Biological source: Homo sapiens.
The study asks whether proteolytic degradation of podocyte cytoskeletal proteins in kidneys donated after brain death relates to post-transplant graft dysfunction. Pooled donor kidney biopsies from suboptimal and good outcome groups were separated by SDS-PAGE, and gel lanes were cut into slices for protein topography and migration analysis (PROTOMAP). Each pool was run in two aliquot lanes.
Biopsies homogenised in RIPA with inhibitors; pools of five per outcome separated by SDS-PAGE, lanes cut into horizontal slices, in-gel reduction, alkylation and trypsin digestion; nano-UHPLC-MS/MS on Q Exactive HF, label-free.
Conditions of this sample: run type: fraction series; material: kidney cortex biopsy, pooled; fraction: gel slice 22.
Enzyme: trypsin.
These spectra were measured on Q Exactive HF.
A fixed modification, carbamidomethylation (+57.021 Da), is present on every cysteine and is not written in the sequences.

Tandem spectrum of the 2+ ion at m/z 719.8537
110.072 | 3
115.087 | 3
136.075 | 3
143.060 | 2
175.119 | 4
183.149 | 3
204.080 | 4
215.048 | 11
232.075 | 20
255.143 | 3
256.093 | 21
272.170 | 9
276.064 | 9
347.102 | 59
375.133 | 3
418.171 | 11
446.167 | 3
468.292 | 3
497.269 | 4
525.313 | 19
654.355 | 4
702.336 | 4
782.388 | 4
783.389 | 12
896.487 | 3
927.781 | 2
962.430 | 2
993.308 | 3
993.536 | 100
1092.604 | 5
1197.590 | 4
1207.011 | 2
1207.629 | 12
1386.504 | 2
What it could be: {"ACDVPIEEGPVPR": "99%"}
Modifications: only the fixed ones
Elemental formula: C61H99N17O21S
Precursor mass error: +0.4 ppm
Explained intensity: 74%
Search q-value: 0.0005
Measured neutral mass: 1437.693 Da
Stretches of unproven order: A1-C2, I6-E7, P10-V11
Annotation:
175.119  y1
272.170  y2
468.292  y4
525.313  y5
654.355  y6
896.487  y8
993.536  y9
497.269  y9^2
1092.604  y10
1207.629  y11
232.075  b2
347.102  b3
446.167  b4
255.143  y2-17
204.080  a2
276.064  CD internal
375.133  CDV internal